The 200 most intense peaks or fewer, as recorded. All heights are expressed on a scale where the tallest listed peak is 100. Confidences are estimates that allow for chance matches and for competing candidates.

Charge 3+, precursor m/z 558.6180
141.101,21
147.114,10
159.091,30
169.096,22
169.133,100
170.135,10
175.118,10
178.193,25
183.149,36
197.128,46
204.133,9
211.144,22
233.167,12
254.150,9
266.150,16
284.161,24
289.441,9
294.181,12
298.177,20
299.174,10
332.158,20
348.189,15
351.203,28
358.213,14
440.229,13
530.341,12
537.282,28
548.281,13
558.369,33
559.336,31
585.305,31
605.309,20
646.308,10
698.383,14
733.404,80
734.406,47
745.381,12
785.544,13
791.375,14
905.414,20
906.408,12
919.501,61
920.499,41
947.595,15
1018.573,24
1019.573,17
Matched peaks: 585.305 -> y(5), 159.091 -> W immonium, 351.203 -> y(3), 905.414 -> b(7), 605.309 -> b(5), 348.189 -> internal IFS, 791.375 -> b(6), 698.383 -> y(6), 548.281 -> b(4), 147.114 -> y(1), 204.133 -> y(2)
Candidates, best first:
#1 RYLDGWNAIFSFGK (confident, 99%)
PTMs: none | Calculated mass: 1672.8362 Da | Mass error: -2.4 ppm | Source protein: Sterol 26-hydroxylase, mitochondrial (CYP27A1, Q02318) | Taxon: Homo sapiens | Observed mass: 1672.832 Da | Stretches of unproven order: R1-D4, F10-S11

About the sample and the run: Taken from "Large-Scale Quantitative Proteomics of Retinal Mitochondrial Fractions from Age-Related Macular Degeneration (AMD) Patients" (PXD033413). Sample species: Homo sapiens. The sample: material: retinal pigment epithelium, organelle-enriched fraction; clinical group: early AMD (Minnesota Grading System stage 2). Digestion was done with trypsin. Tandem mass spectra were obtained on Orbitrap Fusion Lumos.